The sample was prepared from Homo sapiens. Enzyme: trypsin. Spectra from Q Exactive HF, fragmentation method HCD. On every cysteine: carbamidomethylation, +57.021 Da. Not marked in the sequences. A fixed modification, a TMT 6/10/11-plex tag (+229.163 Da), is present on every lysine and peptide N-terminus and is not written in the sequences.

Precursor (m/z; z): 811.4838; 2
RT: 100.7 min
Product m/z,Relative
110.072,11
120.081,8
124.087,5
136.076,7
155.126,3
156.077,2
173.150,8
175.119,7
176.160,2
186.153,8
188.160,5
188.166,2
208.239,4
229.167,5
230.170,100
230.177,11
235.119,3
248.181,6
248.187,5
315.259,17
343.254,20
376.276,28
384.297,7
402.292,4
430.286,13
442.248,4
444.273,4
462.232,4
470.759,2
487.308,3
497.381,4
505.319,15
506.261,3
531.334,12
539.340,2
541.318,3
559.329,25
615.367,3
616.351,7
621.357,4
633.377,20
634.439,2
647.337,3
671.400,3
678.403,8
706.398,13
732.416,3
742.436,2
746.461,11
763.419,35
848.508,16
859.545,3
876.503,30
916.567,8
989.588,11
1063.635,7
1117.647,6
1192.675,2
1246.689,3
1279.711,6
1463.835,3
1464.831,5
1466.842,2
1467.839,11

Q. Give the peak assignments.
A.
* 376.276 = y1
* 505.319 = y2
* 633.377 = y3
* 746.461 = y4
* 859.545 = y5
* 916.567 = y6
* 1063.635 = y7
* 1192.675 = y8
* 1279.711 = y9
* 343.254 = b1
* 430.286 = b2
* 559.329 = b3
* 706.398 = b4
* 763.419 = b5
* 876.503 = b6
* 989.588 = b7
* 1117.647 = b8
* 1246.689 = b9
* 487.308 = y2-H2O
* 615.367 = y3-H2O
* 616.351 = y3-NH3
* 541.318 = b3-H2O
* 315.259 = a1
* 402.292 = a2
* 531.334 = a3
* 678.403 = a4
* 848.508 = a6
* 120.081 = F immonium
* 230.170 = intact tag

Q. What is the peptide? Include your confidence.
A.
- LSEFGLIQEK 0.99

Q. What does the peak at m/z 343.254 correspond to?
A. The ion observed at m/z 343.254 is b1. It represents the first residue (L), charge 1+.